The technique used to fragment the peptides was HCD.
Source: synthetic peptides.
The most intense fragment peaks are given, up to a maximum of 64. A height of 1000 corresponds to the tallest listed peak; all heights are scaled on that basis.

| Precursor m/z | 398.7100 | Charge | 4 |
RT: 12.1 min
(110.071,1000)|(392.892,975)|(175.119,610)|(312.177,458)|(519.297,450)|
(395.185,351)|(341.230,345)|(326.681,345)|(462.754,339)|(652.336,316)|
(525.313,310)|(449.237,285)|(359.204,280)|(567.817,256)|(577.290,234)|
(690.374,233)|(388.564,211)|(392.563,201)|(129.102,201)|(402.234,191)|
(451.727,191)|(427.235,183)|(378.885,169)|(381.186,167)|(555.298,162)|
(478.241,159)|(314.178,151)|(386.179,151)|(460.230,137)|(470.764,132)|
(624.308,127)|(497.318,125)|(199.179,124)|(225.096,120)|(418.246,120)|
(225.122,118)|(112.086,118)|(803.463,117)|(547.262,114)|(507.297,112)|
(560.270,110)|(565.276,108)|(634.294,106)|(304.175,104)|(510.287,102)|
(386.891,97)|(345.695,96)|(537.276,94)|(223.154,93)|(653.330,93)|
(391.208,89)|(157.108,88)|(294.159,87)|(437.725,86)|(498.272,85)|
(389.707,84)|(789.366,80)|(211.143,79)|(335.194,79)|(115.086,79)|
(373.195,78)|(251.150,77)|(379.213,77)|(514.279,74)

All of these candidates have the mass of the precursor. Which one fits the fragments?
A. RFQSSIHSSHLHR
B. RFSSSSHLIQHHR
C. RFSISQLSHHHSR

Answer: B (RFSSSSHLIQHHR). Matched b and y fragment ions: 4 for A, 19 for B and 3 for C.

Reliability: 0.99
Ion assignments: y1 175.12, y2 312.18, y3 449.24, y3^2+ 225.12, y4 577.29, y5 690.37, y5^2+ 345.70, y6 803.46, y6^2+ 402.23, y7^2+ 470.76, y7^3+ 314.18, y8^2+ 514.28, b2 304.18, b3 391.21, b4 478.24, b5 565.28, b7 789.37, b7^2+ 395.19, b8^2+ 451.73, y1-18 157.11, y4-17 560.27, b3-18 373.20, b4-18 460.23, b5-18 547.26, b6-18 634.29, b7-18^2+ 386.18, a5 537.28, int(HL-28) 223.15, int(SH) 225.10, int(HL) 251.15, Imm-H 110.07, Imm-R-17 112.09